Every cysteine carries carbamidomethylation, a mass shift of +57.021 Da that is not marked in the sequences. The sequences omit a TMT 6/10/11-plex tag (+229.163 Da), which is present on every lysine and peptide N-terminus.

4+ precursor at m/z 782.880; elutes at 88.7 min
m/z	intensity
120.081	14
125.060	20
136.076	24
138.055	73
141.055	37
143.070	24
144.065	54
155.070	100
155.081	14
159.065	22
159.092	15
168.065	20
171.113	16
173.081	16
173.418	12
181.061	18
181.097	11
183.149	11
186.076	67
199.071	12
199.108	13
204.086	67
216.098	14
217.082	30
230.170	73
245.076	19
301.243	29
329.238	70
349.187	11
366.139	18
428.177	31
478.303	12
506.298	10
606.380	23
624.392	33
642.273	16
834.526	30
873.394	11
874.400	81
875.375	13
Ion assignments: immonium F at 120.08 | immonium Y at 136.08 | intact tag at 230.17 | a1 at 301.24 | b1 at 329.24 | b4-H2O at 606.38 | b4 at 624.39 | b6 at 834.53
Top hit: VPPTPLPTNDVDVYFETSADDNEHAR
Probability correct: 0.60
Neutral mass: 3127.491 Da

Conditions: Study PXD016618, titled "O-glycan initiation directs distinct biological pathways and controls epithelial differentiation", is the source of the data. Sample source (organism): Homo sapiens. The sample: run type: fraction series; strain: HaCaT; material: keratinocyte cell line; extract: Jacalin lectin enriched desialylated O-glycopeptides; method: TMT10plex, Orbitrap Fusion, HCD/ETD; mixed conditions: wild type, GALNT1 knockout, GALNT2 knockout, GALNT3 knockout (three clones each); fraction: high pH fraction 3. Enzyme: trypsin.